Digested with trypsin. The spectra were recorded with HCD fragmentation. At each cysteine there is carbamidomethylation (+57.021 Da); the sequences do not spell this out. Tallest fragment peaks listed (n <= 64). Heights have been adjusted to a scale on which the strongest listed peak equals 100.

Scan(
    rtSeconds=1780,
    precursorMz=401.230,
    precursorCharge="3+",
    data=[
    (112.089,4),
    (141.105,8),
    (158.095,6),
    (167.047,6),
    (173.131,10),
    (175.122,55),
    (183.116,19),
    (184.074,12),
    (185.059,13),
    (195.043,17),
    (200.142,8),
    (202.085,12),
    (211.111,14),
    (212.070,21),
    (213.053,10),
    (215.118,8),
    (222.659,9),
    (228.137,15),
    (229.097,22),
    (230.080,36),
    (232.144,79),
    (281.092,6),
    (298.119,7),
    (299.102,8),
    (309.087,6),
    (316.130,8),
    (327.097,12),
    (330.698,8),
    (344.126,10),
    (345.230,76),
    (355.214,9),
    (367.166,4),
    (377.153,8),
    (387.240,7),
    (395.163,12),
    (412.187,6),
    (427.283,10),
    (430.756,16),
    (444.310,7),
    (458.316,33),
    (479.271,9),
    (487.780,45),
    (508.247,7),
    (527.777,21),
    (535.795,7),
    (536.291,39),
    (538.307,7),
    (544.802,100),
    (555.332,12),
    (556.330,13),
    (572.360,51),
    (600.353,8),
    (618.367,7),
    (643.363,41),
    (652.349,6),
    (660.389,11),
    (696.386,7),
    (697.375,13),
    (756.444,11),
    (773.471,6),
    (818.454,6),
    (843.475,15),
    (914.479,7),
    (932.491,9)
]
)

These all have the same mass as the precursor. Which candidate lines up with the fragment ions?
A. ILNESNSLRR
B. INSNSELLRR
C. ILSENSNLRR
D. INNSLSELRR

Candidate D. Count the b and y ions that match: 4 for A, 8 for B, 4 for C and 11 for D.

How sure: secure, 99%
Annotated peaks: 112.089 imm R-NH3, 158.095 y1-NH3, 175.122 y1, 184.074 int NS-H2O, 200.142 a2, 202.085 int NS, 211.111 b2-NH3, 222.659 y3++, 228.137 b2, 229.097 int NN, 298.119 int NNS-H2O, 316.130 int NNS, 330.698 y5++, 387.240 y6++, 412.187 b4-NH3, 427.283 y3-NH3, 430.756 y7++, 444.310 y3, 479.271 y8-NH3++, 487.780 y8++, 535.795 y9-H2O++, 536.291 y9-NH3++, 544.802 y9++, 556.330 y4-NH3, 643.363 y5-NH3, 660.389 y5, 756.444 y6-NH3, 773.471 y6, 843.475 y7-NH3